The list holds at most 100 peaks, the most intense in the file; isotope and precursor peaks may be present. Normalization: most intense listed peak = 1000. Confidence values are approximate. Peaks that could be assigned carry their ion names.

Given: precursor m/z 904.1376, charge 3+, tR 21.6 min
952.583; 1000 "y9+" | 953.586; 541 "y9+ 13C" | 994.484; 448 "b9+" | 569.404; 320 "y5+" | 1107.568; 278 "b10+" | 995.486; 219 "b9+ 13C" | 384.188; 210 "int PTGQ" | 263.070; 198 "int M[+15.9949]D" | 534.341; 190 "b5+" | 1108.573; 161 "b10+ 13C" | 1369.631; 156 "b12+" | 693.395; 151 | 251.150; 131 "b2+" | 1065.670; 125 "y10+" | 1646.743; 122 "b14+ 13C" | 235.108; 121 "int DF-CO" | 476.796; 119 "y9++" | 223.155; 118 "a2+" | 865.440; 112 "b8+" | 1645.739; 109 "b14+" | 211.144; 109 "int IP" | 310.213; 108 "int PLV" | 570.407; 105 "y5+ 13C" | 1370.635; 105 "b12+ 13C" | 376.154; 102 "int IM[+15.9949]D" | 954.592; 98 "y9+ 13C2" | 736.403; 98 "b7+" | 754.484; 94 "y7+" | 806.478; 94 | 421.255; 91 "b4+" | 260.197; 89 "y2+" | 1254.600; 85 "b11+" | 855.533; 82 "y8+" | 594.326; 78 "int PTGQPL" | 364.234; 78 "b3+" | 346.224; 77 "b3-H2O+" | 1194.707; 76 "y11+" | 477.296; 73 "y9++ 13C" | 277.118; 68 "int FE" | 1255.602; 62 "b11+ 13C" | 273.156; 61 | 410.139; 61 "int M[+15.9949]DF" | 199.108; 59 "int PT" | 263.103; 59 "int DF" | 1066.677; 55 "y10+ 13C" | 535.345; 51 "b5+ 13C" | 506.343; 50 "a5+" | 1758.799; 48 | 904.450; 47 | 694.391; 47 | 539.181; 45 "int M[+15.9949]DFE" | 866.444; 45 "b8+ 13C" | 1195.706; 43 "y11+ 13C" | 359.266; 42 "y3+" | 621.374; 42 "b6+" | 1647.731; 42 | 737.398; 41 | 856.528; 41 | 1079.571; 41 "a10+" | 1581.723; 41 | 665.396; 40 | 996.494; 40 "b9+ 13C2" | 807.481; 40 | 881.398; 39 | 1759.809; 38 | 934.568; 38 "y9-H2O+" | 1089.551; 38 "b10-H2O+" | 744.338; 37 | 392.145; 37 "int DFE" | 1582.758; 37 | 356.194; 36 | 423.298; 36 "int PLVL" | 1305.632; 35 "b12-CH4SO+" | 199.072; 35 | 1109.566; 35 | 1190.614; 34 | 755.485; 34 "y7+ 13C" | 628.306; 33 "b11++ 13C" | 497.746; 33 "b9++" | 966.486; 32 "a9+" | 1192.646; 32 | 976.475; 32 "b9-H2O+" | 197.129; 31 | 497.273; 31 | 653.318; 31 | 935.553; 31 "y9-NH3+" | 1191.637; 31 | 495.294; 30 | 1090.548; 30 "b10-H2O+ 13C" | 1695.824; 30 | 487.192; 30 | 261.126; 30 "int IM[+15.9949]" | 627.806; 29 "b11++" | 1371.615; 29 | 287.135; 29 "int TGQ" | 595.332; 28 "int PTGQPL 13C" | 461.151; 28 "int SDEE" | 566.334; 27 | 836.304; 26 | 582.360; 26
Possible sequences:
1) HIIGISDEEIM[+15.9949]DFEIPTGQPLVLK: 0.99
Monoisotopic mass: 2709.3935 Da | Intensity explained: 85% | Cleavages seen: 19 of 23 | Residues the ladder does not order: H1-I2, G18-Q19, P20-L21, L23-K24

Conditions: Proteins were proteolysed with trypsin. Source instrument: Q Exactive HF.